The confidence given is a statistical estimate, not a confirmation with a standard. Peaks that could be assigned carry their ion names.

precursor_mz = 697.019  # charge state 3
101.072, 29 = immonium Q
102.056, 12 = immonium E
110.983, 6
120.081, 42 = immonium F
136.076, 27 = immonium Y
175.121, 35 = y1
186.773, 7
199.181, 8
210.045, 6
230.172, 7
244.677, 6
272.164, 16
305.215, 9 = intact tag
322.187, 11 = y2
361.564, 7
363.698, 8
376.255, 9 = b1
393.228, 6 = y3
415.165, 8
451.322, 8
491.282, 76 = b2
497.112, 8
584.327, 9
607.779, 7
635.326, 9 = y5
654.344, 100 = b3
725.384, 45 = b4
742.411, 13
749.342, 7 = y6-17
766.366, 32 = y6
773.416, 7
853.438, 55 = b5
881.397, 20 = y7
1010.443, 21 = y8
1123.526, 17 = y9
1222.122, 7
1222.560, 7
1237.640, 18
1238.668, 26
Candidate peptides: {"(tmtpro)-ADYAQLLEDMQNAFR": "99%"}
Molecular formula: C85[13C]7H142N22[15N]2O29S
Monoisotopic mass: 2088.0271 Da
Matched intensity: 75%
Taxon: Mus musculus
Precursor neutral mass: 2088.035 Da

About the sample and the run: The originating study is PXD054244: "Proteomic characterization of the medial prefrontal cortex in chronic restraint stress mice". The sample was obtained from Mus musculus. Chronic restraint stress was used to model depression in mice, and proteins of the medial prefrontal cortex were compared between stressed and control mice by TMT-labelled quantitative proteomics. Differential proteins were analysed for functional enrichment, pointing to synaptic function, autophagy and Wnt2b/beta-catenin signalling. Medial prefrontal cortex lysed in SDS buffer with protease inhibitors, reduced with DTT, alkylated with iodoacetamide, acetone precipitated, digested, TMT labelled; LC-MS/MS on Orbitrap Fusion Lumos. Recorded for this sample: material: medial prefrontal cortex. For digestion, trypsin was used. Source instrument: Orbitrap Fusion Lumos.